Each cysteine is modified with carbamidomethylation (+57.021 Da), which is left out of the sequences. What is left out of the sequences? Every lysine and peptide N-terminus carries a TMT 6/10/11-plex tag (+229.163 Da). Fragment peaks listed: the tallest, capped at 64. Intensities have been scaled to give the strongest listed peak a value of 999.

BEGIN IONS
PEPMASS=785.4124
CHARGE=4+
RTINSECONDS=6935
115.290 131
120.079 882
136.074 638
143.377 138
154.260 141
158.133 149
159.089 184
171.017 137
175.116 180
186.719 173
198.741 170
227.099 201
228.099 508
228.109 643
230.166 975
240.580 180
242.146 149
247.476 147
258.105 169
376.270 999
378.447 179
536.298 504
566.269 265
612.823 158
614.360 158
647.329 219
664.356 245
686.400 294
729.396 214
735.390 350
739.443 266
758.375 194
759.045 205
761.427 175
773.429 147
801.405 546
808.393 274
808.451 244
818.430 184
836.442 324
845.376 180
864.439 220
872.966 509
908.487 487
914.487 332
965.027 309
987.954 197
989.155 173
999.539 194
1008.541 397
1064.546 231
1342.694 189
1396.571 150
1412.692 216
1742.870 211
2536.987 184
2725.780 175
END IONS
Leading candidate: IDVEDILCKAEAISLQM(ox)AQCK
P(correct): 0.99
Lower-ranked matches: n/a
Mods: oxidation on M17
Precursor error: -17.1 ppm
Intensity explained: 40%
Backbone bonds with an ion: 12 of 20
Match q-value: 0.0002
Protein match: TBC1 domain family member 15 (Tbc1d15, Q9CXF4)
Residues: 581-601
Marked peaks: cleaved tag = 230.166, y1 = 376.270, y2 = 536.298, y3-NH3 = 647.329, y3 = 664.356, y4 = 735.390, b5 = 801.405, b10(2+) = 808.451, y17(3+) = 818.430, b11(2+) = 872.966, b12(2+) = 908.487, b6 = 914.487, b13(2+) = 965.027, b14-H2O(2+) = 999.539, b14(2+) = 1008.541

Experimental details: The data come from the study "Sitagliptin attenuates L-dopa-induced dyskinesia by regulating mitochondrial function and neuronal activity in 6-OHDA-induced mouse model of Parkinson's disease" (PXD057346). Sample origin: Mus musculus. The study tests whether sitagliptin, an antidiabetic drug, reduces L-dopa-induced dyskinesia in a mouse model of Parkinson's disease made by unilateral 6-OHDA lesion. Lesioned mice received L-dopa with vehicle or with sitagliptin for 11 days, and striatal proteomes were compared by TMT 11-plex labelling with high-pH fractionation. Sample details: run type: fraction series; material: striatum; mixed conditions: vehicle + L-dopa and sitagliptin + L-dopa; fraction: fraction 03. Peptides were produced with trypsin as the protease. For these measurements the instrument was Orbitrap Exploris 240 and fragmentation was done by HCD.